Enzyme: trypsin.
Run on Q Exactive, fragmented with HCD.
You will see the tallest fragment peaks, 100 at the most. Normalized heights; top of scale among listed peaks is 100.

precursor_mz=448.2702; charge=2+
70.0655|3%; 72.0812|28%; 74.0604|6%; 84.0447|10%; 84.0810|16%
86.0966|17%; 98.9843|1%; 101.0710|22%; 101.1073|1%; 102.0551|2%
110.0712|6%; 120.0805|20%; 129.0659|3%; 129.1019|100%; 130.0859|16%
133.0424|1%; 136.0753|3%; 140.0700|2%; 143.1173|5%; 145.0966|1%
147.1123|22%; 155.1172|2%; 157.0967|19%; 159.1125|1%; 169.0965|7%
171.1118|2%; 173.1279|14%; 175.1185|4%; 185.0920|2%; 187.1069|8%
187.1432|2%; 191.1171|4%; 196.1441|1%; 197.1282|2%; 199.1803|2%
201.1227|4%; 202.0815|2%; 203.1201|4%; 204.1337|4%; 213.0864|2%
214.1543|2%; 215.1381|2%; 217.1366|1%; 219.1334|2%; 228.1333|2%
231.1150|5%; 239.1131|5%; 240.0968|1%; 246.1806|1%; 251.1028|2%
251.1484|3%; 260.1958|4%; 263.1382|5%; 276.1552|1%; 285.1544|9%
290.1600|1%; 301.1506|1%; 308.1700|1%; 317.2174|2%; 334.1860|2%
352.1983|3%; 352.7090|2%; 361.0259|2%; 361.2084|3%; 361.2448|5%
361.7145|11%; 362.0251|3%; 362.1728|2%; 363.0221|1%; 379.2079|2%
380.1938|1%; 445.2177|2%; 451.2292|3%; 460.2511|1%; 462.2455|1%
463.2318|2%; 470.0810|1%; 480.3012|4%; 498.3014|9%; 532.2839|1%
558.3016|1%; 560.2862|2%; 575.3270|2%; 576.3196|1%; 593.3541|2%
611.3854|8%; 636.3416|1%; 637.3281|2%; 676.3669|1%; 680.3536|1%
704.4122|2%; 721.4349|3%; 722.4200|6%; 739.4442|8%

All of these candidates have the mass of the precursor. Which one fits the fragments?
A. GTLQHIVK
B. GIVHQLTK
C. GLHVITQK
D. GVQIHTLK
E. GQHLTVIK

Choice D, GVQIHTLK.

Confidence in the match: 99%
Fragment matches:
147.1123 y1
260.1958 y2
361.2448 y3
498.3014 y4
611.3854 y5
739.4442 y6
157.0967 b2
285.1544 b3
636.3416 b6
130.0859 y1-NH3
721.4349 y6-H2O
722.4200 y6-NH3
361.7145 y6-NH3^2
129.1019 a2
187.1432 internal TL-CO
197.1282 internal TL-H2O
215.1381 internal TL
228.1333 internal VQ
239.1131 internal HT
251.1484 internal IH
334.1860 internal IHT-H2O
352.1983 internal IHT
379.2079 internal QIH
72.0812 imm. V
74.0604 imm. T
84.0447 imm. Q-NH3
84.0810 imm. K-NH3
86.0966 imm. L/I
101.0710 imm. Q
101.1073 imm. K
110.0712 imm. H